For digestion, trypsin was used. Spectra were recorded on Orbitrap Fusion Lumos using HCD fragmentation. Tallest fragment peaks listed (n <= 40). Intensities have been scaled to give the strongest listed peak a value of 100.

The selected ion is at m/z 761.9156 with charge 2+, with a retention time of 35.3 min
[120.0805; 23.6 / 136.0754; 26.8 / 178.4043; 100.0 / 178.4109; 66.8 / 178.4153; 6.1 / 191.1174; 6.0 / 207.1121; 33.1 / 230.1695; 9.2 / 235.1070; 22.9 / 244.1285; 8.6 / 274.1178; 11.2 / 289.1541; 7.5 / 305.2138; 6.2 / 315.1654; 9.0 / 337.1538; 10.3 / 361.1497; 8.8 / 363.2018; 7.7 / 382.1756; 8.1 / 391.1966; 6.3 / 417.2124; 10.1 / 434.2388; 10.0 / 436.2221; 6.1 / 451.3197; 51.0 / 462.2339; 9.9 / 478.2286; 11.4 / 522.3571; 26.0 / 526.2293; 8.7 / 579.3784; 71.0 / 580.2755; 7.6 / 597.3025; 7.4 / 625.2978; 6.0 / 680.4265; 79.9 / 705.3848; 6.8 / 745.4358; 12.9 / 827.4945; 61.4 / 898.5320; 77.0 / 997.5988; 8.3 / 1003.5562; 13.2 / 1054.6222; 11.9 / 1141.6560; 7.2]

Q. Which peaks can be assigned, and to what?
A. 120.08 = Imm-F, 136.08 = Imm-Y, 207.11 = a2, 235.11 = b2, 244.13 = internal SGV, 305.21 = tag ion, 315.17 = internal SGVA, 382.18 = b3, 391.20 = internal FSGV, 451.32 = y1, 522.36 = y2, 526.23 = b5, 579.38 = y3, 597.30 = a6, 625.30 = b6, 680.43 = y4, 827.49 = y5, 898.53 = y6, 997.60 = y7, 1054.62 = y8, 1141.66 = y9

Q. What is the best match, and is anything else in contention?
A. YAFSGVAFTGAK[+304.2071] 99%

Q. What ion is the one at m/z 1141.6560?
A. You are looking at y9 at m/z 1141.6560, which corresponds to the last 9 residues (SGVAFTGAK), charge 1+.

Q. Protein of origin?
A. Thymidylate kinase (DTYMK, P23919), residues 98 to 109.